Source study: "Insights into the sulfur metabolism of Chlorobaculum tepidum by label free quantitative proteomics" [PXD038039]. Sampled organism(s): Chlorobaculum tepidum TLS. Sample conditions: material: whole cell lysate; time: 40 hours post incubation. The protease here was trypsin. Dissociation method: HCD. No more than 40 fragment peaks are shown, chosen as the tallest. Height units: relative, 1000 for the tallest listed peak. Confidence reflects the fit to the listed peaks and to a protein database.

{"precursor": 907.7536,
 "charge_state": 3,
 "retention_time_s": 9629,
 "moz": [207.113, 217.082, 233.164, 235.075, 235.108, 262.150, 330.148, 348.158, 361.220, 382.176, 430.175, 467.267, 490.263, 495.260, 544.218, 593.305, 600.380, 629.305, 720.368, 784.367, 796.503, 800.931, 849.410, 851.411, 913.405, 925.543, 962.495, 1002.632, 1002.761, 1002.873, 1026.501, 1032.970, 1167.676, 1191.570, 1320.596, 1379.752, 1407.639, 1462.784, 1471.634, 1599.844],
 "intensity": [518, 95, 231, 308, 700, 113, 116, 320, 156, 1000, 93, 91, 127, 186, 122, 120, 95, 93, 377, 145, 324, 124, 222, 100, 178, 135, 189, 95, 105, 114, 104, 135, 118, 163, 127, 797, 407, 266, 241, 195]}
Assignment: SFFIVPGM(ox)QNLSENDLEFM(ox)EVSR (high, 90%)
Formula: C119H181N29O40S2
Monoisotopic mass: 2720.2462 Da
Cleavages seen: 10 of 22
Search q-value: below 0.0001
From protein: DUF4136 domain-containing protein (CT1157, Q8KD97)
Protein positions: 62-84
Organism: Chlorobaculum tepidum
Order not fixed by the main ion series: S1-F2, V5-L11, S12-D15, F18-M19, S22-R23
Marked peaks: {"a2": 207.113, "b2": 235.108, "y2": 262.150, "y3": 361.220, "b3": 382.176, "int PGM(ox)Q": 430.175, "a4": 467.267, "y4": 490.263, "b4": 495.260, "int PGM(ox)QN": 544.218, "y6-CH4SO": 720.368, "y6": 784.367, "y7-CH4SO": 849.410, "y7": 913.405, "y8-CH4SO": 962.495, "y8": 1026.501, "y10-CH4SO": 1191.570, "y12-CH4SO": 1407.639, "y12": 1471.634}